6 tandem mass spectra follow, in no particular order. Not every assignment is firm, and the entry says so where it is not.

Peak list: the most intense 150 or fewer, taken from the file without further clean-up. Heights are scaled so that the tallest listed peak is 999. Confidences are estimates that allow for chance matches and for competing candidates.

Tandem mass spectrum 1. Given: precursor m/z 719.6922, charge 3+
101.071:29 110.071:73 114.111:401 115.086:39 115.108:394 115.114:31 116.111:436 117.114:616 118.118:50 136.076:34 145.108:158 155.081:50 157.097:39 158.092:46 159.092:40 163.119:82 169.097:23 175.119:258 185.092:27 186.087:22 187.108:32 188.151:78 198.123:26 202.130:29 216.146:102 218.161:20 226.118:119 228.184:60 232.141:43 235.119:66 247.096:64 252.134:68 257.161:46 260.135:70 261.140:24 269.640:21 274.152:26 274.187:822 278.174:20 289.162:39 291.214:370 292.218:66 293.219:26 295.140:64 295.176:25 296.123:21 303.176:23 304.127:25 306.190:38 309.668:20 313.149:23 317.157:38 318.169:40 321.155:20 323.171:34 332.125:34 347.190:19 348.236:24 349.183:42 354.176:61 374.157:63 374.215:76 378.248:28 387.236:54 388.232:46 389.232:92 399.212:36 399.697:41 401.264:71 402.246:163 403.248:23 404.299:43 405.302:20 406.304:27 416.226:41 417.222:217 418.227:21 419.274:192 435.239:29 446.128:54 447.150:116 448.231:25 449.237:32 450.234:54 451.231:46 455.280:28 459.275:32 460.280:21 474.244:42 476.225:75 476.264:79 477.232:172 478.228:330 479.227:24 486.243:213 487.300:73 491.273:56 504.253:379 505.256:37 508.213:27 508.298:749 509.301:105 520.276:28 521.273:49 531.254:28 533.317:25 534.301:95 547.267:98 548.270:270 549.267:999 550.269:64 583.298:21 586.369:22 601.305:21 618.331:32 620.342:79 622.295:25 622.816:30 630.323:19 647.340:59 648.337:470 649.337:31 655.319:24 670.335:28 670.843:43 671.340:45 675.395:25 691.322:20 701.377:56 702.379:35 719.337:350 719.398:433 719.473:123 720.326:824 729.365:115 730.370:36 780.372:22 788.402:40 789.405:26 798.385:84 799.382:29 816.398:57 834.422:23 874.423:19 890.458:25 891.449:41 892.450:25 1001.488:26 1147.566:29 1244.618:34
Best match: [+144.1021]-GSQSPQSPPGAQGNWN[+0.9840]QK[+144.1021]
ID confidence: highly likely, 85%
Alternative assignments: [+144.1021]-GSQSPQSPPGAQGN[+0.9840]WNQK[+144.1021], less likely, 15%
Precursor error: +2.7 ppm
Intensity explained: 41%
Protein match: Sperm mitochondrial-associated cysteine-rich protein (Smcp, P15265)
Protein positions: 122-139
Peak annotations (top candidate): y_1 at 291.214; y_2 at 419.274; y_3 at 534.301; y_5 at 834.422; y_6 at 891.449; y_9 at 1147.566; y_10 at 1244.618; y_10 2+ at 622.816; y_11 2+ at 671.340; b_1 at 202.130; b_2 at 289.162; b_3 at 417.222; b_4 at 504.253; b_5 at 601.305; b_6 at 729.365; b_7 at 816.398; y_1-NH3 at 274.187; y_2-H2O at 401.264; y_2-NH3 at 402.246; y_6-NH3 at 874.423; b_3-H2O at 399.212; b_4-H2O at 486.243; b_5-H2O at 583.298; b_7-H2O at 798.385; a_3 at 389.232; a_7 at 788.402; PGA internal at 226.118; PPG internal at 252.134; QSP-H2O internal at 295.140; QSP internal at 313.149; PPGA internal at 323.171; PGAQ internal at 354.176; PPGAQ internal at 451.231; immonium Q at 101.071; immonium W at 159.092; intact tag at 145.108; reporter at 114.111; reporter at 115.108; reporter at 115.114; reporter at 116.111; reporter at 117.114; reporter 13C at 118.118; y_1 13C at 292.218; y_1 13C2 at 293.219; y_2-NH3 13C at 403.248; b_3 13C at 418.227; b_4 13C at 505.256; b_6 13C at 730.370; a_7 13C at 789.405; b_7-H2O 13C at 799.382; y_6 13C at 892.450

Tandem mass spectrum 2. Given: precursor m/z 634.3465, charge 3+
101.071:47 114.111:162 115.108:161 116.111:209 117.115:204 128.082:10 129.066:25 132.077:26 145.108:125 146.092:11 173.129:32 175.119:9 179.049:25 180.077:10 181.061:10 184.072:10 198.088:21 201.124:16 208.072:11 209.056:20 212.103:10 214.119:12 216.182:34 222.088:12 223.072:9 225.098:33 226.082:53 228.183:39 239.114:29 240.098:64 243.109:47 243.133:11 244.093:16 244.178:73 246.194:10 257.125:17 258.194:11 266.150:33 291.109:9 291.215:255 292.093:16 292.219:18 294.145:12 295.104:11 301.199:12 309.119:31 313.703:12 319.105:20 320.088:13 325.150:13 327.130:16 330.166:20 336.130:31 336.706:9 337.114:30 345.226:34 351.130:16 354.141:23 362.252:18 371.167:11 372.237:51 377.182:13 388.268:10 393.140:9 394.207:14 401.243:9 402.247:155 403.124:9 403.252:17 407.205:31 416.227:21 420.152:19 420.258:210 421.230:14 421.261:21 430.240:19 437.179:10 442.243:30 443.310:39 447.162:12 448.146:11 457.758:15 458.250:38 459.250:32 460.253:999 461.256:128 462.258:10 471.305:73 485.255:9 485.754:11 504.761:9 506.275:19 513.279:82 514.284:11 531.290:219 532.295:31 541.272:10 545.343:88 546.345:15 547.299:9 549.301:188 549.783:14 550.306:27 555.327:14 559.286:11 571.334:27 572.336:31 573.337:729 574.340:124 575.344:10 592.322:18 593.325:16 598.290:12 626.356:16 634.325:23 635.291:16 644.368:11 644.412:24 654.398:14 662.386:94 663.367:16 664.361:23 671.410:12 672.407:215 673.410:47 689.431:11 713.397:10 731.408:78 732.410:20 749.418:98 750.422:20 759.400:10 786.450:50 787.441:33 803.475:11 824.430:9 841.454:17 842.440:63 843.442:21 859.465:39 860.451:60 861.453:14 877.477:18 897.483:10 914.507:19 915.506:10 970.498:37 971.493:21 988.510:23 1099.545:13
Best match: not identified

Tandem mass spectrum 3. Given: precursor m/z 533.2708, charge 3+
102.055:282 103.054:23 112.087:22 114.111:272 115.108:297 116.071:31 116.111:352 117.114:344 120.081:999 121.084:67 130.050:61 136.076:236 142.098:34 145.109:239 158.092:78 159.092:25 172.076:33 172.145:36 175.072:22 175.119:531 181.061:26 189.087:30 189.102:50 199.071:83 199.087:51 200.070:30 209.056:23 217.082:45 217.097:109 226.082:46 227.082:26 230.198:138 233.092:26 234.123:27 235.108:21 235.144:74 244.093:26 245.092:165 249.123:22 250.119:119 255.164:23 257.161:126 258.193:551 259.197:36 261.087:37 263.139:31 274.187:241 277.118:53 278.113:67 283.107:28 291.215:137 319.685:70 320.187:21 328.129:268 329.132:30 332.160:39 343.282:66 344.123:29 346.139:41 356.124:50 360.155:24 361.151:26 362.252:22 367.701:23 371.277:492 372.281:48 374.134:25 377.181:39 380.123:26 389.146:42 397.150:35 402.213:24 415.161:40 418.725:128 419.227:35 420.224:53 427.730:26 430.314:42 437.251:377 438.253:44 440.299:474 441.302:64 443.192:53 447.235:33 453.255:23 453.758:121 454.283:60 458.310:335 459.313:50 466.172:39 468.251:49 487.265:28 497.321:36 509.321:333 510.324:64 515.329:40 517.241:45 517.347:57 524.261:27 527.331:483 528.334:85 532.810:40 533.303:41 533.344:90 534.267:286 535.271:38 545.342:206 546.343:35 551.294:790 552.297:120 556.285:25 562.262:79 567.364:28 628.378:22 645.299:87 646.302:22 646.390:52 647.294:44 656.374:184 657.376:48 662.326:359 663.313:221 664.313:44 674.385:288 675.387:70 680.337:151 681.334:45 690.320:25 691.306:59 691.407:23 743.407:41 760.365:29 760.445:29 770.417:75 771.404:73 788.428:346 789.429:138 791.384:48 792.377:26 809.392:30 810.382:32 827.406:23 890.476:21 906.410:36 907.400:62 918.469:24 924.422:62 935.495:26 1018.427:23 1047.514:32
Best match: [+144.1021]-LISSENFEN[-17.0265]YVR
ID confidence: less likely, 20%
Alternative assignments: [+144.1021]-LISSEN[-17.0265]FENYVR, less likely, 15%; anything else, more likely than not, 65%
Peak annotations (top candidate): y_1 at 175.119; y_2 at 274.187; y_3 at 437.251; y_5 at 663.313; y_5 2+ at 332.160; y_6 at 810.382; y_7 at 924.422; b_1 at 258.193; b_2 at 371.277; b_3 at 458.310; b_4 at 545.342; b_5 at 674.385; b_6 at 788.428; b_7 at 935.495; y_1-NH3 at 158.092; y_2-NH3 at 257.161; y_3-NH3 at 420.224; y_4-NH3 at 517.241; y_5-H2O at 645.299; y_7-H2O at 906.410; y_7-NH3 at 907.400; b_3-H2O at 440.299; b_4-H2O at 527.331; b_5-H2O at 656.374; b_6-H2O at 770.417; b_6-NH3 at 771.404; b_7-NH3 at 918.469; b_8-NH3 at 1047.514; a_1 at 230.198; a_2 at 343.282; a_3 at 430.314; a_4 at 517.347; a_5 at 646.390; SS internal at 175.072; SE-CO internal at 189.087; SE-H2O internal at 199.071; SE internal at 217.082; EN-H2O internal at 226.082; N[-17.0265]Y-CO internal at 233.092; YV-CO internal at 235.144; EN internal at 244.093; FE-CO internal at 249.123; N[-17.0265]Y internal at 261.087; YV internal at 263.139; FE internal at 277.118; FEN[-17.0265]-H2O internal at 356.124; N[-17.0265]YV internal at 360.155; FEN[-17.0265] internal at 374.134; immonium E at 102.055; immonium R-NH3 at 112.087; immonium F at 120.081; immonium Y at 136.076; intact tag at 145.109; reporter at 114.111; reporter at 115.108; reporter at 116.111; reporter at 117.114; immonium F 13C at 121.084; b_1 13C at 259.197; b_2 13C at 372.281; y_3 13C at 438.253; b_3-H2O 13C at 441.302; b_3 13C at 459.313; b_4-H2O 13C at 528.334; b_4 13C at 546.343; y_5-H2O 13C at 646.302; b_5-H2O 13C at 657.376; y_5 13C at 664.313; b_5 13C at 675.387; b_6 13C at 789.429

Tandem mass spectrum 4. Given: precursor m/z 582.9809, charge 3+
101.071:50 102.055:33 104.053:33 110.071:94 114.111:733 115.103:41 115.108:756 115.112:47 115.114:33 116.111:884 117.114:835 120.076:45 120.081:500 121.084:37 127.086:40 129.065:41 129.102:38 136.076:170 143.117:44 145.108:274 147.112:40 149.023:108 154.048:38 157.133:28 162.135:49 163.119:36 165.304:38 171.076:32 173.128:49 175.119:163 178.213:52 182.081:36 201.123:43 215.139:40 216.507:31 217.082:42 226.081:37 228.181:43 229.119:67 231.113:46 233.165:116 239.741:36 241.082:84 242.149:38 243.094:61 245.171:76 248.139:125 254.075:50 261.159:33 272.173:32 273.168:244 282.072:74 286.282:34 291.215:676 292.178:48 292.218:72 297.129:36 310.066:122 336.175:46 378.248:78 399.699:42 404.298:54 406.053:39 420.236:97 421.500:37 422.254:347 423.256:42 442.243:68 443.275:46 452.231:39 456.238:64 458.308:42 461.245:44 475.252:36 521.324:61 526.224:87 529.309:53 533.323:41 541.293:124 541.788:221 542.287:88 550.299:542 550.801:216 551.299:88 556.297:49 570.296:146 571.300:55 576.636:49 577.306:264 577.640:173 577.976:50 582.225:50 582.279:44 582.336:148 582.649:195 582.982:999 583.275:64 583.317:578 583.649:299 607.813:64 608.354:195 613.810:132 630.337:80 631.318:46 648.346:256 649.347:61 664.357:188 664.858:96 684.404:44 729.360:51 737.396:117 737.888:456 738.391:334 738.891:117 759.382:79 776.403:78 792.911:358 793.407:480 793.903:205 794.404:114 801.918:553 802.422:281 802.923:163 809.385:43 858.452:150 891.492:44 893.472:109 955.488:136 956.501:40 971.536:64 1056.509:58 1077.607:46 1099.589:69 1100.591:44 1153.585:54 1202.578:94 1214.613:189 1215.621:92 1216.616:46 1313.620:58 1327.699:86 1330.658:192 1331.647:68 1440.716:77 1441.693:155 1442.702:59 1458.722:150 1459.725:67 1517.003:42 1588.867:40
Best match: [+144.1021]-QFIDQLVESVMK[+144.1021] + a sodium ion in place of a proton (+21.982 Da) (site open)
ID confidence: highly likely, 90%
Alternative assignments: none in contention
Peak annotations: y_1 at 291.215; y_2 at 422.254; y_3 at 521.324; y_4 at 608.354; y_5 at 759.382; y_6 at 858.452; y_7 at 971.536; y_8 at 1099.589; y_8 2+ at 550.299; y_9 at 1214.613; y_9 2+ at 607.813; y_10 at 1327.699; y_10 2+ at 664.357; y_11 2+ at 737.888; b_1 at 273.168; b_2 at 420.236; b_3 at 533.323; b_4 at 648.346; b_5 at 776.403; y_8-H2O 2+ at 541.293; y_8-NH3 2+ at 541.788; b_4-H2O at 630.337; b_4-NH3 at 631.318; a_1 at 245.171; p-NH3 3+ at 577.306; p 3+ at 582.982; ID-CO internal at 201.123; ID internal at 229.119; FI-CO internal at 233.165; QL internal at 242.149; FI internal at 261.159; immonium Q at 101.071; immonium M at 104.053; immonium F at 120.081; intact tag at 145.108; reporter at 114.111; reporter at 115.103; reporter at 115.108; reporter at 115.112; reporter at 115.114; reporter at 116.111; reporter at 117.114; immonium F 13C at 121.084; y_1 13C at 292.218; y_2 13C at 423.256; y_8-NH3 2+ 13C at 542.287; y_8 2+ 13C at 550.801; y_8 2+ 13C2 at 551.299; p-NH3 3+ 13C at 577.640; p-NH3 3+ 13C2 at 577.976; p 3+ 13C at 583.317; p 3+ 13C2 at 583.649; b_4 13C at 649.347; y_10 2+ 13C at 664.858; y_11 2+ 13C at 738.391; y_11 2+ 13C2 at 738.891; y_8 13C at 1100.591; y_9 13C at 1215.621; y_9 13C2 at 1216.616

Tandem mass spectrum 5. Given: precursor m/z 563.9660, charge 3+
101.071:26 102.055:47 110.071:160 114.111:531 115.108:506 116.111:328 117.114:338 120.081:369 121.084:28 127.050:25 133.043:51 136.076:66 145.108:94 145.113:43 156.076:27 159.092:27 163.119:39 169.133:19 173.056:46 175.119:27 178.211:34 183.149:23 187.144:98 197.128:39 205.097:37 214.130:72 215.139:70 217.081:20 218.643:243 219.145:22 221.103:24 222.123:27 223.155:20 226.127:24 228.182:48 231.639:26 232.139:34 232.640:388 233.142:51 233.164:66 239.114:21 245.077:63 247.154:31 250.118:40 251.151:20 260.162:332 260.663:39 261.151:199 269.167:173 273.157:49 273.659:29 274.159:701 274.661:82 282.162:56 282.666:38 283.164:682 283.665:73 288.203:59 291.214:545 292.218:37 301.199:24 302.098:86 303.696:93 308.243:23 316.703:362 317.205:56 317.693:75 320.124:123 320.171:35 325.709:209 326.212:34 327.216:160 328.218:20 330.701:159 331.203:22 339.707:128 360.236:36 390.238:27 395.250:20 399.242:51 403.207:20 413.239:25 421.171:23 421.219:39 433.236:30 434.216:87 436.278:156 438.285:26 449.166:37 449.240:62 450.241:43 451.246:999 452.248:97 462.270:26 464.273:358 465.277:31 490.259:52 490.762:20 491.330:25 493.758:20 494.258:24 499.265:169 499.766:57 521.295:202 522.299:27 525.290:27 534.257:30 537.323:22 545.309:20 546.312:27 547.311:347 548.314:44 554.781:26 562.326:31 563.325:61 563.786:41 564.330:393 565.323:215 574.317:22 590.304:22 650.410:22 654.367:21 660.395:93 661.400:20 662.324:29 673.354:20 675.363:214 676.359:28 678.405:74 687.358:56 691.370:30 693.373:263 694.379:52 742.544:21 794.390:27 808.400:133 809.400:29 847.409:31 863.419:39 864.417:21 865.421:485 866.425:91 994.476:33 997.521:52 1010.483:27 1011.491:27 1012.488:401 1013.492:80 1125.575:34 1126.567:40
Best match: [+144.1021]-S[-18.0106]LHTLFGDELC[+57.0215]K[+144.1021]
ID confidence: highly likely, 85%
Alternative assignments: anything else, less likely, 15%
Precursor error: -2.2 ppm
Intensity explained: 70%
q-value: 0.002
Protein match: Albumin (ALB, P02769)
Protein positions: 89-100
Peak annotations: y_1 at 291.214; y_2 at 451.246; y_2 2+ at 226.127; y_4 at 693.373; y_5 at 808.400; y_6 at 865.421; y_7 at 1012.488; y_8 at 1125.575; b_1 at 214.130; b_2 at 327.216; b_3 at 464.273; b_3 2+ at 232.640; b_4 2+ at 283.164; b_5 at 678.405; b_5 2+ at 339.707; b_6 2+ at 413.239; b_8 at 997.521; b_8 2+ at 499.265; b_9 at 1126.567; y_2-H2O at 433.236; y_2-NH3 at 434.216; y_4-H2O at 675.363; y_6-H2O at 847.409; y_7-H2O at 994.476; b_4-H2O at 547.311; b_4-H2O 2+ at 274.159; b_5-H2O at 660.395; b_5-H2O 2+ at 330.701; b_8-H2O 2+ at 490.259; b_9-H2O 2+ at 554.781; a_3 at 436.278; a_5 at 650.410; GD internal at 173.056; TL-CO internal at 187.144; TL-H2O internal at 197.128; FG internal at 205.097; TL internal at 215.139; DE-CO internal at 217.081; HT-H2O internal at 221.103; LH-CO internal at 223.155; HT internal at 239.114; DE internal at 245.077; LH internal at 251.151; GDE internal at 302.098; FGD internal at 320.124; FGDE internal at 449.166; immonium E at 102.055; immonium H at 110.071; immonium F at 120.081; immonium C(cam) at 133.043; intact tag at 145.108; reporter at 114.111; reporter at 115.108; reporter at 116.111; reporter at 117.114; immonium F 13C at 121.084; b_3 2+ 13C at 233.142; b_4-H2O 2+ 13C at 274.661; b_4 2+ 13C at 283.665; y_1 13C at 292.218; b_2 13C at 328.218; b_5-H2O 2+ 13C at 331.203; y_2 13C at 452.248; b_3 13C at 465.277; b_8-H2O 2+ 13C at 490.762; b_8 2+ 13C at 499.766; b_4-H2O 13C at 548.314; b_5-H2O 13C at 661.400; y_4 13C at 694.379; y_5 13C at 809.400; y_6 13C at 866.425; y_7 13C at 1013.492

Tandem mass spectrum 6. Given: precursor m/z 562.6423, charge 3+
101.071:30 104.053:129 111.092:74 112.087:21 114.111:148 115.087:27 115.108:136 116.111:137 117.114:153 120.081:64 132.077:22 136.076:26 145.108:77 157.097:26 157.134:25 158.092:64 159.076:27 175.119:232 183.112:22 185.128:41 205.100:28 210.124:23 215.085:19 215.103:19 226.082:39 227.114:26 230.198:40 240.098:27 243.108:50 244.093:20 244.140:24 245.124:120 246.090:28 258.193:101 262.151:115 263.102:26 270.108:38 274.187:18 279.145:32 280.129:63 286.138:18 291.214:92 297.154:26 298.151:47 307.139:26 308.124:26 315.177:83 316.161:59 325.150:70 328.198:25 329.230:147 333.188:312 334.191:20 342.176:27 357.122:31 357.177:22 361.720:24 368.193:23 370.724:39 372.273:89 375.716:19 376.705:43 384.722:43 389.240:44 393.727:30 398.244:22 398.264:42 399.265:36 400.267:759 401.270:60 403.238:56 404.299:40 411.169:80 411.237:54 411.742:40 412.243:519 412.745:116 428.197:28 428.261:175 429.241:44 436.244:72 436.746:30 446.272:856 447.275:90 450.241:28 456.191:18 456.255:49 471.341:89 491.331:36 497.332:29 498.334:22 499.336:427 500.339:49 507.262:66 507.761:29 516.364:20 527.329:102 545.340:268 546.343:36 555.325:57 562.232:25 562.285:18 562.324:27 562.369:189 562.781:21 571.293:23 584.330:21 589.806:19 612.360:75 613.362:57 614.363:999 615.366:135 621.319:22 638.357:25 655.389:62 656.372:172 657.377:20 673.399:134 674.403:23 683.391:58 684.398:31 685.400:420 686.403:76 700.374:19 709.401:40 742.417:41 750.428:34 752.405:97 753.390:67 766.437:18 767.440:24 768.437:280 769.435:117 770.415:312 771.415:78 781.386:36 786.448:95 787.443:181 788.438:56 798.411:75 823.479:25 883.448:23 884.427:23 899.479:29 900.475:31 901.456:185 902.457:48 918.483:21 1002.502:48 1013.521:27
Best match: [+144.1021]-LAAVDAT[-18.0106]MNQVLASR
ID confidence: highly likely, 85%
Alternative assignments: anything else, less likely, 15%
Precursor error: -0.1 ppm
Intensity explained: 69%
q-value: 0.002
Protein match: Protein disulfide-isomerase A6 (Pdia6, Q3TML0)
Protein positions: 222-236
Peak annotations: y_1 at 175.119; y_2 at 262.151; y_3 at 333.188; y_4 at 446.272; y_5 at 545.340; y_6 at 673.399; y_7 at 787.443; y_8 at 918.483; b_1 at 258.193; b_2 at 329.230; b_3 at 400.267; b_4 at 499.336; b_5 at 614.363; b_6 at 685.400; b_7 at 768.437; b_8 at 899.479; b_9 at 1013.521; y_1-NH3 at 158.092; y_2-H2O at 244.140; y_2-NH3 at 245.124; y_3-H2O at 315.177; y_3-NH3 at 316.161; y_4-H2O at 428.261; y_4-NH3 at 429.241; y_5-H2O at 527.329; y_6-H2O at 655.389; y_6-NH3 at 656.372; y_6-H2O 2+ at 328.198; y_7-NH3 at 770.415; y_8-H2O at 900.475; y_8-NH3 at 901.456; b_7-H2O at 750.428; a_1 at 230.198; a_3 at 372.273; a_4 at 471.341; LA-CO internal at 157.134; AS internal at 159.076; LA internal at 185.128; T[-18.0106]M internal at 215.085; VD internal at 215.103; NQ internal at 243.108; MN internal at 246.090; DAT[-18.0106] internal at 270.108; AVD internal at 286.138; NQV internal at 342.176; AAVD internal at 357.177; immonium Q at 101.071; immonium M at 104.053; immonium R-NH3 at 112.087; intact tag at 145.108; reporter at 114.111; reporter at 115.108; reporter at 116.111; reporter at 117.114; y_3 13C at 334.191; b_3 13C at 401.270; y_4 13C at 447.275; b_4 13C at 500.339; y_5 13C at 546.343; b_5 13C at 615.366; y_6-NH3 13C at 657.377; y_6 13C at 674.403; b_6 13C at 686.403; b_7 13C at 769.435; y_7-NH3 13C at 771.415; y_8-NH3 13C at 902.457

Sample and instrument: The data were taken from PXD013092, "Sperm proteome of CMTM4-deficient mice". The sample is from Mus musculus. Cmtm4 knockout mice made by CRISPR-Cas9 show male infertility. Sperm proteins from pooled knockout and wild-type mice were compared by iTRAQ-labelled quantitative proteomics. Recorded for this sample: material: sperm; itraq mix: Cmtm4 knockout and wild type. Proteins were digested with trypsin. Instrument: Q Exactive.